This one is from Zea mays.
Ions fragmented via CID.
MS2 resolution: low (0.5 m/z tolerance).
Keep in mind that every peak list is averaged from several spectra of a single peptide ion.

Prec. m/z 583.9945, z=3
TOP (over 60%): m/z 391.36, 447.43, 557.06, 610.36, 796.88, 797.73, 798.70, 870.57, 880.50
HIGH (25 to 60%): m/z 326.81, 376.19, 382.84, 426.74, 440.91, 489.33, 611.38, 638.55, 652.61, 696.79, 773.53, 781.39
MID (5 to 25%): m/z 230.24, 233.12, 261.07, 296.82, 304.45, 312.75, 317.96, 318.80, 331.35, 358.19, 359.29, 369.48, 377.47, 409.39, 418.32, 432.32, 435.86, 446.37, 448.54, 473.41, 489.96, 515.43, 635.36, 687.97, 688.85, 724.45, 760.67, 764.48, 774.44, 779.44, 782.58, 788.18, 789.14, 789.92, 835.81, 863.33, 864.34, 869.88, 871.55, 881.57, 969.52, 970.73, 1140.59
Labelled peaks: y1 at 376.19 | y2 at 447.43 | y3 at 610.36 | y4 at 773.53 | y5 at 870.57 | y5^2 at 435.86 | y6 at 969.52 | y9^2 at 696.79 | b1 at 359.29 | b2 at 515.43 | b4 at 781.39 | b4^2 at 391.36 | b5 at 880.50 | b5^2 at 440.91 | b6^2 at 489.33 | b7 at 1140.59 | b3-17 at 635.36 | b4-17 at 764.48 | a1 at 331.35 | b3^2 or b6^3 at 326.81 | b8^2 or b3 at 652.61 | y2 iso1 at 448.54 | y3 iso1 at 611.38 | y4 iso1 at 774.44 | b4 iso1 at 782.58 | y5 iso1 at 871.55 | b5 iso1 at 881.57
Proposed peptides:
1. [+229.1629]-ERHEVPYYAK[+229.1629]	0.99
Modifications: a TMT 6/10/11-plex tag on the N-terminus and a TMT 6/10/11-plex tag on K10 | Monoisotopic mass: 1748.9615 Da | Bonds covered: 8 of 9 | Order not fixed by the main ion series: H3-E4